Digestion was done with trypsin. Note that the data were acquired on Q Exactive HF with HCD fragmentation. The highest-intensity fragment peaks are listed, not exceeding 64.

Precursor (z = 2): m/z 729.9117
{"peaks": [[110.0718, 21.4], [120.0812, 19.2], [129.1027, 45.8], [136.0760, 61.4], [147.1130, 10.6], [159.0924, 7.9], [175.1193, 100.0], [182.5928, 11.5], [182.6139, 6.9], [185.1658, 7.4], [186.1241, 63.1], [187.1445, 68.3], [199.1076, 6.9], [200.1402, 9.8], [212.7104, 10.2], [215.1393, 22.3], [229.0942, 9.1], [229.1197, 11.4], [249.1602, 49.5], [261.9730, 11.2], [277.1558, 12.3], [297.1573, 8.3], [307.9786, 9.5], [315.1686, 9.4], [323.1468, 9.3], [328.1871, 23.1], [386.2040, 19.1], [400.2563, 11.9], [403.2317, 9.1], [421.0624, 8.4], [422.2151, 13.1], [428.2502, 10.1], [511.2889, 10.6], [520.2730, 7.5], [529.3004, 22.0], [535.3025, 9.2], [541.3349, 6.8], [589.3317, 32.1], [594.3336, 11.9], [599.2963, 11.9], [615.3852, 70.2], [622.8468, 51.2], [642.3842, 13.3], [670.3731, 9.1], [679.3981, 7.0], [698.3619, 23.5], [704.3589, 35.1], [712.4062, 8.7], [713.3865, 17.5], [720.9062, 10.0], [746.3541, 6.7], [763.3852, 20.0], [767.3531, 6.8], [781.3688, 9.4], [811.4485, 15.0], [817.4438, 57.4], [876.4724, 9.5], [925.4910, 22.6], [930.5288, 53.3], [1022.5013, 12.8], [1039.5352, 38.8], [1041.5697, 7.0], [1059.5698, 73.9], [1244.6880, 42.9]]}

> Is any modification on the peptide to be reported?
The answer is no.

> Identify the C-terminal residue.
Arginine, R.

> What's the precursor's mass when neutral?
From (m/z − 1.00728) × 2 we get 1457.809 Da.

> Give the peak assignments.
{"175.12": "y1", "186.12": "int GK", "187.14": "a2", "215.14": "b2", "229.12": "int ID", "297.16": "int GKE-H2O", "315.17": "int GKE", "328.19": "int VLD", "386.20": "y3-NH3", "400.26": "b4", "403.23": "y3", "428.25": "int IGKE", "511.29": "b5-H2O", "529.30": "b5", "589.33": "y5", "594.33": "y10++", "622.85": "y11++", "642.38": "b6", "704.36": "y6", "720.91": "precursor-H2O++", "817.44": "y7", "930.53": "y8", "1041.57": "y9-H2O", "1059.57": "y9", "1244.69": "y11"}

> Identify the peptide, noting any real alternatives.
TIGKEIIDSVLDR - confident, 99%

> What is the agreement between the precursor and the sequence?
Computed m/z 729.9118, giving -0.1 ppm error.